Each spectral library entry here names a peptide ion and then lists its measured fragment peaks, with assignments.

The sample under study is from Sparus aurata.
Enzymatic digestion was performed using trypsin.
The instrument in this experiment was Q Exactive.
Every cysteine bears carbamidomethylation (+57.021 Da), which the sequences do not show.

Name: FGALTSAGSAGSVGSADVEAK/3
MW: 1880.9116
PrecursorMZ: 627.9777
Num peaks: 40
130.085 13 y1-NH3
136.075 26
147.112 21 y1
157.132 15
169.132 9
171.112 8
175.118 20
185.127 8
187.143 8
197.127 9
199.179 15
200.102 10
201.122 11 y2-NH3
205.096 12 b2
215.138 8
218.148 12 y2
227.174 8
229.117 8
230.112 7
260.195 8
276.132 15 b3
329.695 28
347.190 8 y3
446.258 8 y4
561.284 9 y5
561.331 17
632.318 8 y6
658.383 100
696.363 7
719.353 11 y7
729.420 25
776.373 65 y8
799.357 12
800.456 36
894.426 10
912.439 18
965.460 16
983.472 39
1019.492 8 y11
1082.540 16
Match probability: 99%